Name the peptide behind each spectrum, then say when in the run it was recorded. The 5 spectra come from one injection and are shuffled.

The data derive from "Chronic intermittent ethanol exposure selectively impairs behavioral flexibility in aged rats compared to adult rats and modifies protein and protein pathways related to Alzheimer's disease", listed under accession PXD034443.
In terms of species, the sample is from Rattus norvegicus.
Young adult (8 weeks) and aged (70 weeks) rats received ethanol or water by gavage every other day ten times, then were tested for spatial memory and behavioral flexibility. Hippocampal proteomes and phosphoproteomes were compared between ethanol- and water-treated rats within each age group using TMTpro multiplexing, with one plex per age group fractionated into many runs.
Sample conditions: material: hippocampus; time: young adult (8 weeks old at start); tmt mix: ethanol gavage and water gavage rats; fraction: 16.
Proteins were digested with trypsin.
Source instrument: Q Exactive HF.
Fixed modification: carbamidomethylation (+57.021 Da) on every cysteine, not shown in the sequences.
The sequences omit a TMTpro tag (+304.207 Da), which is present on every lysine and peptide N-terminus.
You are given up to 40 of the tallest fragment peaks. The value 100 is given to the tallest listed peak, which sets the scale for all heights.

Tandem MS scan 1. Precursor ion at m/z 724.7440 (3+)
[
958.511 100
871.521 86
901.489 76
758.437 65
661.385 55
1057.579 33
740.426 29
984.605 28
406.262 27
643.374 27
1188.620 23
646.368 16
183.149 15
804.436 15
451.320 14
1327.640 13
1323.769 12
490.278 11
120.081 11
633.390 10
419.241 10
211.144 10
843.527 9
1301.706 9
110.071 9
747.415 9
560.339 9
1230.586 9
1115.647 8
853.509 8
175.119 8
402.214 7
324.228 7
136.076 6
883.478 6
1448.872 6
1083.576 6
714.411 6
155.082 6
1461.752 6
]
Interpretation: TPGTPIIMVGPGTGVAPFR 0.99
Peak annotations: 120.08 -> F immonium, 155.08 -> int PG, 175.12 -> y1, 183.15 -> int PI-CO, 211.14 -> int PI, 324.23 -> int PII, 402.21 -> y3-NH3, 406.26 -> b1, 419.24 -> y3, 490.28 -> y4, 560.34 -> b3, 633.39 -> a4, 643.37 -> b4-H2O, 646.37 -> y6, 661.39 -> b4, 740.43 -> b5-H2O, 747.42 -> y7, 758.44 -> b5, 804.44 -> y8, 843.53 -> a6, 853.51 -> b6-H2O, 871.52 -> b6, 883.48 -> y9-H2O, 901.49 -> y9, 958.51 -> y10, 984.61 -> b7, 1057.58 -> y11, 1115.65 -> b8, 1188.62 -> y12, 1301.71 -> y13
Recorded at 87.8 min

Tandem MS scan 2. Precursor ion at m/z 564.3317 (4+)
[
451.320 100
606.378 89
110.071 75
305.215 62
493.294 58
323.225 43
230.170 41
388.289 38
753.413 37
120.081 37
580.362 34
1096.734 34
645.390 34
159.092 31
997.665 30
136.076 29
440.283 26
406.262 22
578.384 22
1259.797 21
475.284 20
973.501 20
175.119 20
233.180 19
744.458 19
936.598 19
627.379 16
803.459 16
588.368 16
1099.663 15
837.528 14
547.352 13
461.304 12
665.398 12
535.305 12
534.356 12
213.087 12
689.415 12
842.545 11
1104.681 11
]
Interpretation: TSLM(+15.99)NQYVNKK 0.99
Peak annotations: 136.08 -> Y immonium, 305.22 -> intact tag, 406.26 -> b1, 451.32 -> y1, 475.28 -> b2-H2O, 493.29 -> b2, 547.35 -> int NK, 578.38 -> a3, 588.37 -> b3-H2O, 606.38 -> b3, 689.42 -> b4-CH4SO, 753.41 -> b4, 803.46 -> b5-CH4SO, 997.67 -> y3, 1096.73 -> y4, 1259.80 -> y5
Recorded at 43.5 min

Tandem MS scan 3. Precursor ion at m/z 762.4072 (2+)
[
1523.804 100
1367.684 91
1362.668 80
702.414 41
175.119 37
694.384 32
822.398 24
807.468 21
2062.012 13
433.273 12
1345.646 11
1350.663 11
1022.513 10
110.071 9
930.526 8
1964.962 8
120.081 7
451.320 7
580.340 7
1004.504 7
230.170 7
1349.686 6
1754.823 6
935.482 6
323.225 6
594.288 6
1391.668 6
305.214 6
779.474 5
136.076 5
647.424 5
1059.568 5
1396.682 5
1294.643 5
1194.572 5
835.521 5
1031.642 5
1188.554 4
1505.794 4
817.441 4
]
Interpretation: CELDISIVDR 0.99
Peak annotations: 175.12 -> y1, 305.21 -> intact tag, 594.29 -> b2, 702.41 -> y6, 817.44 -> y7, 822.40 -> b4, 930.53 -> y8, 935.48 -> b5, 1004.50 -> b6-H2O, 1022.51 -> b6, 1059.57 -> y9, 1349.69 -> b9, 1523.80 -> prec
Recorded at 69.7 min

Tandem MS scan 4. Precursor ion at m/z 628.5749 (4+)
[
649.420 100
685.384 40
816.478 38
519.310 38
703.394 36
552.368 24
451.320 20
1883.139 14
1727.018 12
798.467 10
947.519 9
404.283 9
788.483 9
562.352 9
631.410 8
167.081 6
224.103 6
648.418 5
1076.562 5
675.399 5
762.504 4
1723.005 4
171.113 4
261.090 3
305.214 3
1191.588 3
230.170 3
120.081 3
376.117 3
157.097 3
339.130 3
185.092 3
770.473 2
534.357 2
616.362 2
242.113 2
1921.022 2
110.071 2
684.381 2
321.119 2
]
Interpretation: VDPSLMEDSDDGPSLPTK 0.99
Peak annotations: 157.10 -> int PS-CO, 167.08 -> int PS-H2O, 185.09 -> int PS, 224.10 -> int GPS-H2O, 242.11 -> int GPS, 261.09 -> int ME, 305.21 -> intact tag, 376.12 -> int MED, 404.28 -> b1, 451.32 -> y1, 519.31 -> b2, 534.36 -> y2-H2O, 552.37 -> y2, 616.36 -> b3, 631.41 -> y3-H2O, 649.42 -> y3, 675.40 -> a4, 685.38 -> b4-H2O, 703.39 -> b4, 762.50 -> y4, 788.48 -> a5, 798.47 -> b5-H2O, 816.48 -> b5, 947.52 -> b6, 1076.56 -> b7, 1191.59 -> b8
Recorded at 77.6 min

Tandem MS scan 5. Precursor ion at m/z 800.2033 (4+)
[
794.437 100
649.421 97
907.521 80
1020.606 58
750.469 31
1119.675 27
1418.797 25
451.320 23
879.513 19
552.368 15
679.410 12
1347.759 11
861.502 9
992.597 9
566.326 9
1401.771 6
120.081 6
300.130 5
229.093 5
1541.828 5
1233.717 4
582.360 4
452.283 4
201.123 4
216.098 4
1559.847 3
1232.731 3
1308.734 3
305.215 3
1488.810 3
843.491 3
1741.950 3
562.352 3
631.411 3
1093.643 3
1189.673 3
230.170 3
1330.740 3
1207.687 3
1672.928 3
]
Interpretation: FGGIDILVNNASAISLTNTLETPTK 0.99
Peak annotations: 120.08 -> F immonium, 201.12 -> int IS, 216.10 -> int TN, 229.09 -> int NN, 300.13 -> int NNA, 305.22 -> intact tag, 451.32 -> y1, 452.28 -> b1, 552.37 -> y2, 566.33 -> b3, 631.41 -> y3-H2O, 649.42 -> y3, 679.41 -> b4, 750.47 -> y4, 794.44 -> b5, 861.50 -> y5-H2O, 879.51 -> y5, 907.52 -> b6, 992.60 -> y6, 1020.61 -> b7, 1093.64 -> y7, 1119.68 -> b8, 1189.67 -> y8-H2O, 1207.69 -> y8, 1233.72 -> b9, 1308.73 -> y9, 1330.74 -> b10-NH3, 1347.76 -> b10, 1401.77 -> b11-NH3, 1418.80 -> b11, 1488.81 -> b12-NH3, 1559.85 -> b13-NH3, 1672.93 -> b14-NH3
Recorded at 102.3 min